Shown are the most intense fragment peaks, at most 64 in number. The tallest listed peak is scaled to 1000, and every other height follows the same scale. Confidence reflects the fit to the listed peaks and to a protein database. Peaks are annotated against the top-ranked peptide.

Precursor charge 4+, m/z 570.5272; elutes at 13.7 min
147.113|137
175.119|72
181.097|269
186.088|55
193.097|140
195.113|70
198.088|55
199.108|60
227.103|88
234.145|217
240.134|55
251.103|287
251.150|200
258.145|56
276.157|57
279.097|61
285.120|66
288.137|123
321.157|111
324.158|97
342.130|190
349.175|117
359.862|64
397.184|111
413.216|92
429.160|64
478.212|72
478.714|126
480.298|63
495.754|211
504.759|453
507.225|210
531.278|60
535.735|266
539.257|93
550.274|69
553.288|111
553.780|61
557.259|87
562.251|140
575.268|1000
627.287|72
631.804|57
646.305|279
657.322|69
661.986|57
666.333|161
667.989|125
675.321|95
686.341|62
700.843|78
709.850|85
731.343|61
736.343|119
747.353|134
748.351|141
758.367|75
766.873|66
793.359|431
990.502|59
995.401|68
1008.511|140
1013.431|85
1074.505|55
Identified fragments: 147.11 (y1), 234.15 (y2), 349.18 (y3), 478.21 (y4), 575.27 (y5), 288.14 (y5^2), 646.31 (y6), 747.35 (y7), 251.15 (b2), 480.30 (b4), 1008.51 (b9), 504.76 (b9^2), 553.29 (b10^2), 666.33 (b12^2), 709.85 (b13^2), 766.87 (b14^2), 557.26 (y5-H2O), 627.29 (y12-H2O^2), 1074.51 (y20-H2O^2), 990.50 (b9-H2O), 495.75 (b9-H2O^2), 657.32 (b12-H2O^2), 700.84 (b13-H2O^2), 181.10 (TP-H2O internal), 195.11 (PP internal), 199.11 (TP internal), 227.10 (PE internal), 324.16 (PPE internal), 342.13 (PED internal), 429.16 (PEDS internal)
Interpretation: LHKTPQSDTPPESNTAPEDSK
Confidence: 99%
Modifications: none
Monoisotopic mass: 2278.0713 Da
Stretches of unproven order: L1-H2, K3-T4, P5-T9, P11-E12

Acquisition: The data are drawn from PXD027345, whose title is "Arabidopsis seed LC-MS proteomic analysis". Sample origin: Arabidopsis thaliana. Experimental condition: strain: Columbia-0; material: germinating seeds; genotype: wild type; extract: total protein, chloroform/methanol precipitation, tryptic digest. Proteolytic enzyme: trypsin. Instrument: Q Exactive HF; fragmentation: HCD.